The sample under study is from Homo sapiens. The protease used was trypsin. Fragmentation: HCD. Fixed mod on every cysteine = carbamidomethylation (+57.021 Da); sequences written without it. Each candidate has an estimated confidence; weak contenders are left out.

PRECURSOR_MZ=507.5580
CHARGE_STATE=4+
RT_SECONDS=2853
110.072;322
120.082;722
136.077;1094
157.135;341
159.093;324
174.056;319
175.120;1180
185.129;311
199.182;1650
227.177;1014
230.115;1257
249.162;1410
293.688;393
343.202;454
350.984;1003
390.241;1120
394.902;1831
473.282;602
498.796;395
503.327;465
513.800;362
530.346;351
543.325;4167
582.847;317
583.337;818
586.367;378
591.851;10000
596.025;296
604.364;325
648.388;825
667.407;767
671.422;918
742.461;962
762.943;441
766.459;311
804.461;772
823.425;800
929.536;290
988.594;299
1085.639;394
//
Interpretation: IIYITQLPPALHHNLKR
Probability: 99%
PTMs: none; Elemental formula: C95H155N27O22; Mass error: +9.3 ppm; Bond coverage: 11 of 16; Protein match: Serine/threonine-protein kinase Nek10 (NEK10, Q6ZWH5); Organism: Homo sapiens; Order not shown by the fragments: T5-Q6, A10-L11, N14-K16
Ions assigned:
mz,ion
175.120,y1
530.346,y4
667.407,y5
804.461,y6
988.594,y8
1085.639,y9
543.325,y9²⁺
591.851,y10²⁺
394.902,y10³⁺
648.388,y11²⁺
762.943,y13²⁺
227.177,b2
390.241,b3
503.327,b4
583.337,y10-NH3²⁺
586.367,b5-H2O
199.182,a2
157.135,internal AL-CO
185.129,internal AL
230.115,internal TQ
343.202,internal ITQ
110.072,imm. H
136.077,imm. Y